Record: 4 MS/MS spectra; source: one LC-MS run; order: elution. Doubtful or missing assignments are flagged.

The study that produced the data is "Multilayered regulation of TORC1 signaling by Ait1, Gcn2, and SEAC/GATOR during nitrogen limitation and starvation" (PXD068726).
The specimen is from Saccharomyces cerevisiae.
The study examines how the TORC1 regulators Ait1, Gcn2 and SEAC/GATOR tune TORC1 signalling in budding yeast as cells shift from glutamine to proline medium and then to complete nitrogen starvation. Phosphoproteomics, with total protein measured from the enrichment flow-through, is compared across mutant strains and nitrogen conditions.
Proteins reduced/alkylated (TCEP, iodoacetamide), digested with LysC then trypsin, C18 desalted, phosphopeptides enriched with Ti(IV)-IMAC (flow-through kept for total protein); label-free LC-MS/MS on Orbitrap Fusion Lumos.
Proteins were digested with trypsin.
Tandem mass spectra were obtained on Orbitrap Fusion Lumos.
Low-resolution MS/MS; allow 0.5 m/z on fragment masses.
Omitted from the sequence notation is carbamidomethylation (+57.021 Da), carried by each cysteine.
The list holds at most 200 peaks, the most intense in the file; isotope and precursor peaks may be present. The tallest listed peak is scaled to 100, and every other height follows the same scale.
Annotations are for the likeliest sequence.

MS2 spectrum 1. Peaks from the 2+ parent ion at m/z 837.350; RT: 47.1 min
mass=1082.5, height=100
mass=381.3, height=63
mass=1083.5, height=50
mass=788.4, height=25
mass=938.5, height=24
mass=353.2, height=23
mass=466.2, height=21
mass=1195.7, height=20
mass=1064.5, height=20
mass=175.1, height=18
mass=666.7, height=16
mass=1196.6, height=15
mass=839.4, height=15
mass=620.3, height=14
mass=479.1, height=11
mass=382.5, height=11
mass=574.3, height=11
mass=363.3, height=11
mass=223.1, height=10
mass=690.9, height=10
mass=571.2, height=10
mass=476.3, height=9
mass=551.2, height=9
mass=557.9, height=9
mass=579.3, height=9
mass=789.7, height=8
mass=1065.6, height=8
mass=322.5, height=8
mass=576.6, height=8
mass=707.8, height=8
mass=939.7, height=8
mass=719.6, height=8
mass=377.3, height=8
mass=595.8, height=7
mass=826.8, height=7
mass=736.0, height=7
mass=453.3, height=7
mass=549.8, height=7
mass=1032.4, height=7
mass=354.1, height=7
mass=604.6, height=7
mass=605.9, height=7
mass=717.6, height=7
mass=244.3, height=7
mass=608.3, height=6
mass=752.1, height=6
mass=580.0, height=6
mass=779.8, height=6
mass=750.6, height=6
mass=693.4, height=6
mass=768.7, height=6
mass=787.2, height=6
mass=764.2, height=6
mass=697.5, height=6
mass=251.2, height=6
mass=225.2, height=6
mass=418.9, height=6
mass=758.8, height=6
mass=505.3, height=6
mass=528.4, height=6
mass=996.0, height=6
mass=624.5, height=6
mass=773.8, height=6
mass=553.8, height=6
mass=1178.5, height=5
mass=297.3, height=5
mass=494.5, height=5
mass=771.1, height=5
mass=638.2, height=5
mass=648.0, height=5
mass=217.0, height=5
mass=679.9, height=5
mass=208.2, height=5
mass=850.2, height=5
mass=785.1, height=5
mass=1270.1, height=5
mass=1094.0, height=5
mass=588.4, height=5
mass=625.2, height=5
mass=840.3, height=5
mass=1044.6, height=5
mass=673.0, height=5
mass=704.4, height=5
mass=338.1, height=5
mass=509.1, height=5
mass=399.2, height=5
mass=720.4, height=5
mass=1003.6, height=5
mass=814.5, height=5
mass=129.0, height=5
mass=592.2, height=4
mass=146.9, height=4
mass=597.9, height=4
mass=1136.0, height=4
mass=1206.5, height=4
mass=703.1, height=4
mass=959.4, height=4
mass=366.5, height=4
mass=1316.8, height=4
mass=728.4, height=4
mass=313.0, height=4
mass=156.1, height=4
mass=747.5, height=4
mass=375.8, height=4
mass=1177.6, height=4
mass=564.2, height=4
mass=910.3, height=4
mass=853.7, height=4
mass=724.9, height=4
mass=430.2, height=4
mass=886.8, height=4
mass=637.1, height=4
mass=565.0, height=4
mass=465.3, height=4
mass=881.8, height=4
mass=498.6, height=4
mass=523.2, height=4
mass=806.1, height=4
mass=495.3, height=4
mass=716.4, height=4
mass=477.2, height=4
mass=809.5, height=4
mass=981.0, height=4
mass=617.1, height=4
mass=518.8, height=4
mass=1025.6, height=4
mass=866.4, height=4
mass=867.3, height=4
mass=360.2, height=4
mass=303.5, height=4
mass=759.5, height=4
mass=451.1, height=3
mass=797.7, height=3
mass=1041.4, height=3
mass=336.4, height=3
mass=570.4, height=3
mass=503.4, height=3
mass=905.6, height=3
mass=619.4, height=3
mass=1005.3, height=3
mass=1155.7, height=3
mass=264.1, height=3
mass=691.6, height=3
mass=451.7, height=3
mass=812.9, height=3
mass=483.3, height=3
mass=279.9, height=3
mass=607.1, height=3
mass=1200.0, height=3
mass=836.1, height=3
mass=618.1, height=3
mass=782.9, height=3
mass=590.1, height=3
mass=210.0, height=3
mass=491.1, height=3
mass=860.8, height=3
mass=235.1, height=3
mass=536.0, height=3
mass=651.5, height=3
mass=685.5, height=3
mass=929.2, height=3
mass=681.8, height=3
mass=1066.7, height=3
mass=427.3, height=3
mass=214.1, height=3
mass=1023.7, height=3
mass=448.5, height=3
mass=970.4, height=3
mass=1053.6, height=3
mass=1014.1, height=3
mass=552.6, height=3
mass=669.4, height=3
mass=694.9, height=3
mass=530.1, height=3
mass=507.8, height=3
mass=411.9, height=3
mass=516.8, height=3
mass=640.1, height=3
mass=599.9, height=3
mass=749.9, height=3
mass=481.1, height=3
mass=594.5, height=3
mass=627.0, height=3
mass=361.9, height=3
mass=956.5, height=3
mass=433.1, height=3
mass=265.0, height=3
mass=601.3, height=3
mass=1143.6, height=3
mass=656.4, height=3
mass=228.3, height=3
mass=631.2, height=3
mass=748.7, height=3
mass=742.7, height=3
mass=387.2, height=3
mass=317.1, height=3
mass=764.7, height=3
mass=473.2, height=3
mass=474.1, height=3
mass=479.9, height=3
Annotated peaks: 839.4 is y8, 1082.5 is y11, 1195.7 is y12, 479.1 is b4, 592.2 is b5, 620.3 is y6-H2O, 1064.5 is y11-H2O, 1177.6 is y12-H2O, 381.3 is b4-H3PO4, 574.3 is b5-H2O, 631.2 is b6-H2O, 564.2 is a5, 175.1 is b2 or y1, 551.2 is y5 or b6-H3PO4, 938.5 is y9 or b10-H3PO4, 788.4 is p-H3PO4 2+, 479.9 is b4 isotope, 840.3 is y8 isotope, 1065.6 is y11-H2O isotope, 1083.5 is y11 isotope, 1196.6 is y12 isotope
Best candidate: SSS(+79.97)HIGSVSNSSSSDR, weak, 40%; alternatively S(+79.97)SSHIGSVSNSSSSDR, very weak, 30%; alternatively SS(+79.97)SHIGSVSNSSSSDR, very weak, 30%
The site of the modification is ambiguous.

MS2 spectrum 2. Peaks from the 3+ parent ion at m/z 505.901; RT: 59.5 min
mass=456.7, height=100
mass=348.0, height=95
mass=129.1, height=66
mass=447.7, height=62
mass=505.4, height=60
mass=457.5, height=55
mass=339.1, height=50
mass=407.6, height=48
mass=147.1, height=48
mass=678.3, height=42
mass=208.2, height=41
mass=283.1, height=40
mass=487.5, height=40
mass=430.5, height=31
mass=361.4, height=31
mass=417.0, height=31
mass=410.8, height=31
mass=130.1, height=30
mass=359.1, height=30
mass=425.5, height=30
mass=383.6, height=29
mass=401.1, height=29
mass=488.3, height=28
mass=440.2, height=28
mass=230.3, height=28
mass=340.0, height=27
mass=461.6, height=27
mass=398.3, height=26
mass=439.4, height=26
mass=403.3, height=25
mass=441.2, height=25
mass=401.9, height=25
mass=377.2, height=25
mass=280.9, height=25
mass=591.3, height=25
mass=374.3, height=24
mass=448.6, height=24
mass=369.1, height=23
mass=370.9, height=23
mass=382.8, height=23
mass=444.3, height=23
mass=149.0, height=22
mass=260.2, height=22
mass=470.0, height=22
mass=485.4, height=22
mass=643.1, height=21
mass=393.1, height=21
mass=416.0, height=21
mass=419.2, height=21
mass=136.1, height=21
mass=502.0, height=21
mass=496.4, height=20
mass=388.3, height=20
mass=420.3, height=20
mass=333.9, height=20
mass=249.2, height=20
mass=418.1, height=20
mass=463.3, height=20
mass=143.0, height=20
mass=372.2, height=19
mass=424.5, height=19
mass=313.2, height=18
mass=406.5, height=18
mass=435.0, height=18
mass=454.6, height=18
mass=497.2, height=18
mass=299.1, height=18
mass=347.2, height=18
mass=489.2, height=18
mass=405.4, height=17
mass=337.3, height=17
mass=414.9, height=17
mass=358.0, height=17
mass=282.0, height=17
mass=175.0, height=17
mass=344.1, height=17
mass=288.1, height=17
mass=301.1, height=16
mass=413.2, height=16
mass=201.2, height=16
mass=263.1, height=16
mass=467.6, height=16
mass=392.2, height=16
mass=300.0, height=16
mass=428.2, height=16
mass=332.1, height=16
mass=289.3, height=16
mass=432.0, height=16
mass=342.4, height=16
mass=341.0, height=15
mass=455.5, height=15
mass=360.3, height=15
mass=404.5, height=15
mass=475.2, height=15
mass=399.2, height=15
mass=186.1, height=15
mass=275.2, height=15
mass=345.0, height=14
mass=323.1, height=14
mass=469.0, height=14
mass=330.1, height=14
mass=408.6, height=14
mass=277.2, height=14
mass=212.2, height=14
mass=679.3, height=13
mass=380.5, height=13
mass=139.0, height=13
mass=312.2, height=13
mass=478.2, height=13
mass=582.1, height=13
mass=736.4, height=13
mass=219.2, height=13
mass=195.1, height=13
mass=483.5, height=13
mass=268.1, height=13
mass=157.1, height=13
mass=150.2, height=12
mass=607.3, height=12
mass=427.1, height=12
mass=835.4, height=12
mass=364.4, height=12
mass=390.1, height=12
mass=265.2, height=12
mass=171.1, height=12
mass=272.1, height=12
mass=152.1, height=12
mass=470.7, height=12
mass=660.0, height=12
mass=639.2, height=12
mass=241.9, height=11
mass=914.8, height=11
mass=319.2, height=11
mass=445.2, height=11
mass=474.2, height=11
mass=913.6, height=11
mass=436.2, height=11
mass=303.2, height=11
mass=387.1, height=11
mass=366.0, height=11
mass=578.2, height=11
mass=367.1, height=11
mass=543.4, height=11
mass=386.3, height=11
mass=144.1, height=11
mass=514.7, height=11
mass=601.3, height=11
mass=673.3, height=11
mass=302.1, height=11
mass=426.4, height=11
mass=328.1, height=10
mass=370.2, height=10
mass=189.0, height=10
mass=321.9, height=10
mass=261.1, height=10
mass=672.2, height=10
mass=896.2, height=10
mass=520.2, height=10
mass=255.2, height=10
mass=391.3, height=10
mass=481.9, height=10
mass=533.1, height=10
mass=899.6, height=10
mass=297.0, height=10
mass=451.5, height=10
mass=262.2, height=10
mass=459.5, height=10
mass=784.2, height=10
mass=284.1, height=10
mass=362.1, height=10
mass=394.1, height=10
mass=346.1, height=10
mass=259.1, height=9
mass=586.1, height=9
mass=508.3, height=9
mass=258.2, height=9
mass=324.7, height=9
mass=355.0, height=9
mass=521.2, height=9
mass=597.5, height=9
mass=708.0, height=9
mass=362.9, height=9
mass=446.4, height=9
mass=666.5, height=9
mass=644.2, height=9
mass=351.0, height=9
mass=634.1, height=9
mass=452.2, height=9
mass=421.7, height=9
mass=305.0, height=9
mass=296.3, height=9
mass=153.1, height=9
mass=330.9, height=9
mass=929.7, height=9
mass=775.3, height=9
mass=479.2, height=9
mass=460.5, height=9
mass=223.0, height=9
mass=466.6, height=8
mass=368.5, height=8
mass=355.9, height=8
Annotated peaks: 147.1 is y1, 260.2 is y2, 520.2 is y4, 591.3 is y5, 678.3 is y6, 230.3 is b2, 129.1 is y1-H2O, 679.3 is y6 isotope
Best candidate: KTQESS(+79.97)PSAEMIK, weak, 55%; alternatively KTQES(+79.97)SPSAEMIK, very weak, 35%
The site of the modification is ambiguous.

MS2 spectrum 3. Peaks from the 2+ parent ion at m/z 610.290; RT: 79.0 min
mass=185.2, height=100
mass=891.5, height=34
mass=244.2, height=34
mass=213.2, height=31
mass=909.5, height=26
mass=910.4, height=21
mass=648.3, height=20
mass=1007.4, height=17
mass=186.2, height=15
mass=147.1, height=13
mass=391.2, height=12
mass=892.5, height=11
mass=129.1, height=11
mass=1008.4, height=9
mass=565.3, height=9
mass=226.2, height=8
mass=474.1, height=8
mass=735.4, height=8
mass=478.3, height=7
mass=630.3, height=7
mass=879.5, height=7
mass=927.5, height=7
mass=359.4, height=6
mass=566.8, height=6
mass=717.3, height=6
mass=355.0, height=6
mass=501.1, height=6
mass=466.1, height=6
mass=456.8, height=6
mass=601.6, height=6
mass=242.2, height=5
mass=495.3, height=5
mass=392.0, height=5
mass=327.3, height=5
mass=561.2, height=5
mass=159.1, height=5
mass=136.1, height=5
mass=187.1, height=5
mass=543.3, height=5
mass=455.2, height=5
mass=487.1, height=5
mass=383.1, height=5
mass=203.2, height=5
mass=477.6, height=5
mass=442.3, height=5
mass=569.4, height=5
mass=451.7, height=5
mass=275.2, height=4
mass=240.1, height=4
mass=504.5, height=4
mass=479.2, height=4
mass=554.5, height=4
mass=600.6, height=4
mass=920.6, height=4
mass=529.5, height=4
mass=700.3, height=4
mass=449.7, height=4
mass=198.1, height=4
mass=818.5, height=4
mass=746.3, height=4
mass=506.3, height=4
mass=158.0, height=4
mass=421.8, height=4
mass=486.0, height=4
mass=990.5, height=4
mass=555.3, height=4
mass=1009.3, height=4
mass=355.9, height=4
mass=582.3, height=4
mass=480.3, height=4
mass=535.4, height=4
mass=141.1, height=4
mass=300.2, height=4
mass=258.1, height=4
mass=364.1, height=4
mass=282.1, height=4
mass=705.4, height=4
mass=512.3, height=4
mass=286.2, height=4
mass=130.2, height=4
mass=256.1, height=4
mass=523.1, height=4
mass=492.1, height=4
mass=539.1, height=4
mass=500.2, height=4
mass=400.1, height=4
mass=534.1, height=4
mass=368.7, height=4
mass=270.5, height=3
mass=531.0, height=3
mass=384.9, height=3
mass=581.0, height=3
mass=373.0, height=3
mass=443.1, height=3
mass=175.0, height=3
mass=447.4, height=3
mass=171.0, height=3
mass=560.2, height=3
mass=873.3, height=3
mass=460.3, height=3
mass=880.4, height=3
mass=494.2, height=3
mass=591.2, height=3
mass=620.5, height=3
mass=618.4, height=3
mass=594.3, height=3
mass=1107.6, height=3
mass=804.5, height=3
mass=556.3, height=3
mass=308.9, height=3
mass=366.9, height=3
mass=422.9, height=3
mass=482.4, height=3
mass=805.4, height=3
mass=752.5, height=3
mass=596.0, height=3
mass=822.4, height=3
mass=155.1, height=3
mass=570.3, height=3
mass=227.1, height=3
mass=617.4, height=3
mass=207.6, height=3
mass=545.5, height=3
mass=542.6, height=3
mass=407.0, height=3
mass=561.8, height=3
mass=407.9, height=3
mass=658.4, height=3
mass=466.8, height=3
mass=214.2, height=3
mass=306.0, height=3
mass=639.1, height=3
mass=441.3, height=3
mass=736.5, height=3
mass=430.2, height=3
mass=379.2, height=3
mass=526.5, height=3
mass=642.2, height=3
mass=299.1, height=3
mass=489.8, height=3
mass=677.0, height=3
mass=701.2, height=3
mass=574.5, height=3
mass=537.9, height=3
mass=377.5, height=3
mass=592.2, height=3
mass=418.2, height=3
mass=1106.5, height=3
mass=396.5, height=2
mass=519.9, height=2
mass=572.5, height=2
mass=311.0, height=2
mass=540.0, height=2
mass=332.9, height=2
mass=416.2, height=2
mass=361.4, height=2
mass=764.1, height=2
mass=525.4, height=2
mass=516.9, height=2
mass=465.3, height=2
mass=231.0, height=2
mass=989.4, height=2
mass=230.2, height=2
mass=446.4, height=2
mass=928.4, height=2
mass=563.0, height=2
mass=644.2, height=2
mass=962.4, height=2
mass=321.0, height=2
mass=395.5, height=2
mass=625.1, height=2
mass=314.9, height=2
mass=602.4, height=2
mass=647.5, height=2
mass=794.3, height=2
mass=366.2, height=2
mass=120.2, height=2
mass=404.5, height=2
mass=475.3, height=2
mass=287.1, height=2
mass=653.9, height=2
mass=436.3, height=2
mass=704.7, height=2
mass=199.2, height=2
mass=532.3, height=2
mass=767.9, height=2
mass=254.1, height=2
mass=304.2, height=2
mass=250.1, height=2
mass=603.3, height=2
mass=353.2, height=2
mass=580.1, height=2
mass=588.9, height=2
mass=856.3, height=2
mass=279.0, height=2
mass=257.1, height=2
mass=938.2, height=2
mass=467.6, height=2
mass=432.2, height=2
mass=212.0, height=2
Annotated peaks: 147.1 is y1, 244.2 is y2, 391.2 is y3, 478.3 is y4, 565.3 is y5, 746.3 is y6, 1007.4 is y9, 1106.5 is y10, 213.2 is b2, 300.2 is b3, 474.1 is b5, 129.1 is y1-H2O, 226.2 is y2-H2O, 648.3 is y6-H3PO4, 822.4 is y8-H3PO4, 909.5 is y9-H3PO4, 185.2 is a2, 475.3 is b5 isotope
Best candidate: LVSSST(+79.97)SSFPK, strong, 85%; alternatively LVSSSTS(+79.97)SFPK, very weak, 5%
The site of the modification is ambiguous.

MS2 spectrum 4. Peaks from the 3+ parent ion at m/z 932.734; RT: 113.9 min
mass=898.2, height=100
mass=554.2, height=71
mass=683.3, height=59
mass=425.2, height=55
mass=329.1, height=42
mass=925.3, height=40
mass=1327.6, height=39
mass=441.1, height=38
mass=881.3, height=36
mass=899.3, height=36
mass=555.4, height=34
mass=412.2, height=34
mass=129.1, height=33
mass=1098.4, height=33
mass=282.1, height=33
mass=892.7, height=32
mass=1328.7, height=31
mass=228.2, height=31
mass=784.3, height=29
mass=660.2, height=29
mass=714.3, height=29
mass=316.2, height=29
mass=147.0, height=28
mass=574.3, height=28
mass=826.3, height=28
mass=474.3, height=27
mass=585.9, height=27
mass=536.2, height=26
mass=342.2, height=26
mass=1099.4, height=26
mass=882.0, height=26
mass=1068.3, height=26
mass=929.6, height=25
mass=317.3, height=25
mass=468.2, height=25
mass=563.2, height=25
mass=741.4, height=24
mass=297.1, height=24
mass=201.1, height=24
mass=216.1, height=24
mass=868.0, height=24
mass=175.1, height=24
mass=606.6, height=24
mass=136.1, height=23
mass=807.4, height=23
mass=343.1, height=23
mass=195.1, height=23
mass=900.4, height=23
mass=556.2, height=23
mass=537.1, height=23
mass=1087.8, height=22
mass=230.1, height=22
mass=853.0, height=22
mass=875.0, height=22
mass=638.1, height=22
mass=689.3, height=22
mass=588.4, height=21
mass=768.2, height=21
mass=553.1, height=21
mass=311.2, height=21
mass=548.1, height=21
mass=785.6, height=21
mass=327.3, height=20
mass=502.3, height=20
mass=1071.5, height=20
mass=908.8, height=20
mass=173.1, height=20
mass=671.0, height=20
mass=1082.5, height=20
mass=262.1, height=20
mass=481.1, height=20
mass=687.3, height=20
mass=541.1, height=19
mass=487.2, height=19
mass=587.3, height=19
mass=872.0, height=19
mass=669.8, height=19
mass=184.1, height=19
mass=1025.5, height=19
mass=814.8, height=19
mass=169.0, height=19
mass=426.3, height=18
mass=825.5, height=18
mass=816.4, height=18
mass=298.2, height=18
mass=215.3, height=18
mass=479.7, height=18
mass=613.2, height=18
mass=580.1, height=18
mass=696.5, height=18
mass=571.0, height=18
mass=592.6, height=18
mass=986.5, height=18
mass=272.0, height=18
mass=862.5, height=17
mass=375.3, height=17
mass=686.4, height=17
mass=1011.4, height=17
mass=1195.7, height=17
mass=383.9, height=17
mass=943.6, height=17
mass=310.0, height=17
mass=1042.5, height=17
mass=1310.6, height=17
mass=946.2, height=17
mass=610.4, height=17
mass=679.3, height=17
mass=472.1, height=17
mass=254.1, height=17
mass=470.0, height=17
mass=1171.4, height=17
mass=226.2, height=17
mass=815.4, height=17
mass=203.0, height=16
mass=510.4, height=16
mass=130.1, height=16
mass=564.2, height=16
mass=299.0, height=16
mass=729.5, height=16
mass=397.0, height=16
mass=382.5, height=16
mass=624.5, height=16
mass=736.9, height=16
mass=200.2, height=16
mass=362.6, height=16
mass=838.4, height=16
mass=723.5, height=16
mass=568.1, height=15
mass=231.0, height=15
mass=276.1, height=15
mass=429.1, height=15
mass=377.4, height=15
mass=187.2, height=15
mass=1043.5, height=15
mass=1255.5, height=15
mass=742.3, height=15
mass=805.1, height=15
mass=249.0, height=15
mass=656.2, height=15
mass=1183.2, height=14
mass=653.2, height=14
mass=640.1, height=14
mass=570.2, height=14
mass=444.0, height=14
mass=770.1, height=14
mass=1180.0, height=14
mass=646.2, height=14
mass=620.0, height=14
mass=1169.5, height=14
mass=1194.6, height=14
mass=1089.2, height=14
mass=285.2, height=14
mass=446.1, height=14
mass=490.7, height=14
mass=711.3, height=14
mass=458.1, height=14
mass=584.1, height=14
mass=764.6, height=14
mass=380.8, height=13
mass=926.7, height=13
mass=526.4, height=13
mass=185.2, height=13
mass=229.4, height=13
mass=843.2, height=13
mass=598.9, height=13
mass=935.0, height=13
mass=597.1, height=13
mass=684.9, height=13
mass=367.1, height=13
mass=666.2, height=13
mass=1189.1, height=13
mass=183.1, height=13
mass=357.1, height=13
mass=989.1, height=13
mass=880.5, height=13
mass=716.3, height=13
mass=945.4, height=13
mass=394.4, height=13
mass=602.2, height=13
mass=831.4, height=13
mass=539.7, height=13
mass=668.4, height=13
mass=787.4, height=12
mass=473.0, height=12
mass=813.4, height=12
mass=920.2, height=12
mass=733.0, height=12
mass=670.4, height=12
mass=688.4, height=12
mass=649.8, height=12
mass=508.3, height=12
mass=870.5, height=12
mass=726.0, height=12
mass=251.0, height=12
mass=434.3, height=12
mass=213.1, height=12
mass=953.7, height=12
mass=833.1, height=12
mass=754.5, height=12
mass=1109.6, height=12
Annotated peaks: 147.0 is y1, 262.1 is y2, 425.2 is y3, 554.2 is y4, 683.3 is y5, 784.3 is y6, 1011.4 is y8, 1098.4 is y9, 1327.6 is y11, 228.2 is b3, 329.1 is b4, 487.2 is b6, 602.2 is b7, 129.1 is y1-H2O, 881.3 is y7-NH3, 311.2 is b4-H2O, 412.2 is b5-H2O, 1042.5 is b11-H3PO4, 136.1 is Imm-Y, 426.3 is y3 isotope, 555.4 is y4 isotope, 1099.4 is y9 isotope, 1328.7 is y11 isotope
Best candidate: GGITTGDIS(+79.97)EEETVDNSINTEEYDK, moderate, 70%; alternatively GGITTGDISEEET(+79.97)VDNSINTEEYDK, very weak, 15%; alternatively GGITT(+79.97)GDISEEETVDNSINTEEYDK, very weak, 5%
The site of the modification is ambiguous.